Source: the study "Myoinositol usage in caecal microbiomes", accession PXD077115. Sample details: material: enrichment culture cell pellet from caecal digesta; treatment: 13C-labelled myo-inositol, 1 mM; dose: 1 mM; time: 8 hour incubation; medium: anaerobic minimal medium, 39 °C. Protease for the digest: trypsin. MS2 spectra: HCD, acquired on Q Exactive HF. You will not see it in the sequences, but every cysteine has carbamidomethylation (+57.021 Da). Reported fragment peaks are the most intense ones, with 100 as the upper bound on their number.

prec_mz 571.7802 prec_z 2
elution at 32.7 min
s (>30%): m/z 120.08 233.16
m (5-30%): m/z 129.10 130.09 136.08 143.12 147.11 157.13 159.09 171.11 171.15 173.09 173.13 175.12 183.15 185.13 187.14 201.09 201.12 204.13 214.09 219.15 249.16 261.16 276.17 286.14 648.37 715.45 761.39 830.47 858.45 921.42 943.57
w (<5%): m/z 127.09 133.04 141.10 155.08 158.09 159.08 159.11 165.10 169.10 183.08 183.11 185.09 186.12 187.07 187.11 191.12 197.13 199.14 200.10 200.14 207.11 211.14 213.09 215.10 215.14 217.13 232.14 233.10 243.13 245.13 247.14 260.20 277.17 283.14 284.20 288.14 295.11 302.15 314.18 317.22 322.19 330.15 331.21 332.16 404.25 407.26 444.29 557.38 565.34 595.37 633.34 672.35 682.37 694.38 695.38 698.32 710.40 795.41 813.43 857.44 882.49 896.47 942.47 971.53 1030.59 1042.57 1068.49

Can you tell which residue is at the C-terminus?
Residue: lysine (K).

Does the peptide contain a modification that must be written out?
Yes. What should be reported: oxidation on M4.

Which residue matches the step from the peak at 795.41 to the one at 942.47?
Here the gap is 147.06, a match for phenylalanine (F) with its residue mass of 147.07.

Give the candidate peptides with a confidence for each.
{"EAFM[Oxidation]PFSIGK": "high, 99%"}

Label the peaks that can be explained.
* 120.08 = imm F
* 129.10 = y1-H2O+
* 130.09 = y1-NH3+
* 147.11 = y1+
* 173.09 = a2+
* 183.08 = b2-H2O+
* 186.12 = y2-H2O+
* 187.11 = y2-NH3+
* 201.09 = b2+
* 204.13 = y2+
* 276.17 = y5++
* 317.22 = y3+
* 330.15 = b3-H2O+
* 332.16 = internal PFS
* 404.25 = y4+
* 648.37 = y6+
* 795.41 = y7+
* 921.42 = b8-H2O+
* 942.47 = y8+
Apparently also in the isolation window: VALYEGTFLK [z=2] - b2+ 171.11, y2+ 260.20, b3+ 284.20, y3+ 407.26, y5+ 565.34, y6+ 694.38, y7+ 857.44